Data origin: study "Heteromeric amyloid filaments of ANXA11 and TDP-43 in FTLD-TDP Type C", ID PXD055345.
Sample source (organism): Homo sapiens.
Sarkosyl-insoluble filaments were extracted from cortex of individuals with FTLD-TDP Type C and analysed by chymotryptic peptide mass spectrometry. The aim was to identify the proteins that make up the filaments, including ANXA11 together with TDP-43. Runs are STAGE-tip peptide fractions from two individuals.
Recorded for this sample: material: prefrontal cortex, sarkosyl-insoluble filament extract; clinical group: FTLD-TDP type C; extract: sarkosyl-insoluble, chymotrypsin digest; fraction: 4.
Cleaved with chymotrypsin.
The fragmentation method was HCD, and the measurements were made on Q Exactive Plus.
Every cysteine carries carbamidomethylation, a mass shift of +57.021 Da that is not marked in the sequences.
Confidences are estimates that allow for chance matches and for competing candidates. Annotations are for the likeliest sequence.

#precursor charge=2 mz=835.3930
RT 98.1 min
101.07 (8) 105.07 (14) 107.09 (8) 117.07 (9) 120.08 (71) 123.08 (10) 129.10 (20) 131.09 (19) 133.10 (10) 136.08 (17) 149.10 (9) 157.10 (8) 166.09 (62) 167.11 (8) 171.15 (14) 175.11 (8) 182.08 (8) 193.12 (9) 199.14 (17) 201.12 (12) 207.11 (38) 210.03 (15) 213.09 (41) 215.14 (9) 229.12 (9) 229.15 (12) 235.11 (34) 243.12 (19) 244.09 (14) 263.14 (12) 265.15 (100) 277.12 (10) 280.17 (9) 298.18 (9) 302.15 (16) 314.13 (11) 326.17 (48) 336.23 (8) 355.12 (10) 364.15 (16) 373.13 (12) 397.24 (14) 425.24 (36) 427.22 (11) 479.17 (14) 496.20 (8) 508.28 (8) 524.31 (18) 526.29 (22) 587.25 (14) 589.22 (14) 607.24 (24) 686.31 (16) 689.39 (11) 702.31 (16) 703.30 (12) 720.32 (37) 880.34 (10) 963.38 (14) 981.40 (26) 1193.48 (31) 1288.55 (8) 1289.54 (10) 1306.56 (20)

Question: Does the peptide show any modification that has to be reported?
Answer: No modifications to list.

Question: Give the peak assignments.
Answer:
imm(Q) 101.07
imm(F) 120.08
y1 166.09
int. VV-CO 171.15
int. VV 199.14
int. DL-CO 201.12
a2 207.11
int. PD 213.09
int. DL 229.12
b2 235.11
int. DQ 244.09
y2 265.15
int. FE 277.12
int. TPD 314.13
int. PDL 326.17
int. EDQ-H2O 355.12
b3 364.15
int. EDQ 373.13
int. PDLV 425.24
int. TPDL 427.22
b4 479.17
int. PDLVV 524.31
b5-H2O 589.22
b5 607.24
y6 689.39
b6-H2O 702.31
b6 720.32
b7 880.34
b8-H2O 963.38
b8 981.40
b10 1193.48
b11-H2O 1288.55
b11-NH3 1289.54
b11 1306.56

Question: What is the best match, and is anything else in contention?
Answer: SFEDQICTPDLVVF
Confidence: very strong

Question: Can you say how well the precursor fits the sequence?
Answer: Theory gives m/z 835.3925; the error is then +0.6 ppm.

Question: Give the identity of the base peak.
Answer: That peak, m/z 265.15, is y2: the last 2 residues (VF), charge 1+.